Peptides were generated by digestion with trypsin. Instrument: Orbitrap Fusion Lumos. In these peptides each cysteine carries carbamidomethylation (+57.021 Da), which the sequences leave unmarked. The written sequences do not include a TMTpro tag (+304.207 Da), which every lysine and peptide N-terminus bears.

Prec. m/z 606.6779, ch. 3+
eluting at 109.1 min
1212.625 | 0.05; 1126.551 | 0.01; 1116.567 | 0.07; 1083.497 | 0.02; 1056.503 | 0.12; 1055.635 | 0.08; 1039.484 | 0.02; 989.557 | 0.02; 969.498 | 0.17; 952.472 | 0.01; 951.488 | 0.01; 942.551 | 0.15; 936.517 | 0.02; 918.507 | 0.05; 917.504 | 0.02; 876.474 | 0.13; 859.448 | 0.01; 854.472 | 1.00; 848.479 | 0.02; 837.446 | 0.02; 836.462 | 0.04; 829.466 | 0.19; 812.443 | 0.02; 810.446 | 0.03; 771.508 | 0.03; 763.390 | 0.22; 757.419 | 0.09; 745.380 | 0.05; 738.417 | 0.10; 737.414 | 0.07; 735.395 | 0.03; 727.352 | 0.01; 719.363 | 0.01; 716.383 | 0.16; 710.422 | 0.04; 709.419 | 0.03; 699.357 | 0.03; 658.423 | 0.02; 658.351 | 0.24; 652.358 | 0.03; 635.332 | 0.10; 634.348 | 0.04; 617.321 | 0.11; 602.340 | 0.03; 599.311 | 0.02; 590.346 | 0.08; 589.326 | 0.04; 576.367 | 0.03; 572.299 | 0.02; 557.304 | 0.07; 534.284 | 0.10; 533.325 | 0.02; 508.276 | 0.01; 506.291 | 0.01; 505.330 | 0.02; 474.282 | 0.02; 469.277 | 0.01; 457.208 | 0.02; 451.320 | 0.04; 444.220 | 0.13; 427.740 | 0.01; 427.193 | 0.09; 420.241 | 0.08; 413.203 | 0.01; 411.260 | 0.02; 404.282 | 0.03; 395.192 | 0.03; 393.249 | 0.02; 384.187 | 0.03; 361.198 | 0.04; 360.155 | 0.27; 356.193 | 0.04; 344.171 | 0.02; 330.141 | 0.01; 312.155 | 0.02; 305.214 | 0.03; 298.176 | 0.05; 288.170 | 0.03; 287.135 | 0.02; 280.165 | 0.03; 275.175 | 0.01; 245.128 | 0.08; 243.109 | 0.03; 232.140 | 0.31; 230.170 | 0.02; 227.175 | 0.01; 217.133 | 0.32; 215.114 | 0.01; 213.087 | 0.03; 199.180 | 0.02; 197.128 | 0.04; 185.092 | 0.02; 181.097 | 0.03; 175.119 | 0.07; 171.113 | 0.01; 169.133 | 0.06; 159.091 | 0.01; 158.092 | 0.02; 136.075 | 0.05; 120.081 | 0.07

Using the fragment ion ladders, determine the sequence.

Precursor m/z = 606.6779, charge = 3+, neutral mass = 1817.012 Da.

Starting from water plus a proton (19.018), the y series reads from the C-terminus:
y1 175.119: +156.101 = R
y2 361.198: +186.079 = W
y3 474.282: +113.084 = L/I
y4 602.340: +128.058 = Q
y5 716.383: +114.043 = N
y6 829.466: +113.083 = L/I
y7 942.551: +113.085 = L/I
y8 1055.635: +113.084 = L/I
Taking the last y ion from MH+ leaves 762.38 = an unresolved gap

b series | from N-terminus | start H+ (1.007):
b1 420.241: +419.234 = D with the terminal +304.21
b2 534.284: +114.043 = N
b3 635.332: +101.048 = T
b4 763.390: +128.058 = Q
b5 876.474: +113.084 = L/I
b6 989.557: +113.083 = L/I

The matched sequence, DNTQLLINQLWR, has a theoretical mass of 1817.012 Da. Note that the steps do not separate L from I.

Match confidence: secure
Fragment annotation: b4 (763.390); y6 (829.466); y5 (716.383); y7 (942.551); b5 (876.474); b3-H2O (617.321); b2 (534.284); b3 (635.332); y8 (1055.635); b1 (420.241); y1 (175.119); b4-H2O (745.380); INQ internal (356.193); y2 (361.198); y4 (602.340); a4 (735.395); tag ion (305.214); y5-NH3 (699.357); y3 (474.282); b6 (989.557); y2-NH3 (344.171); y1-NH3 (158.092); y6-NH3 (812.443); a5 (848.479); W immonium (159.091); LINQ internal (469.277); a2 (506.291); b5-NH3 (859.448)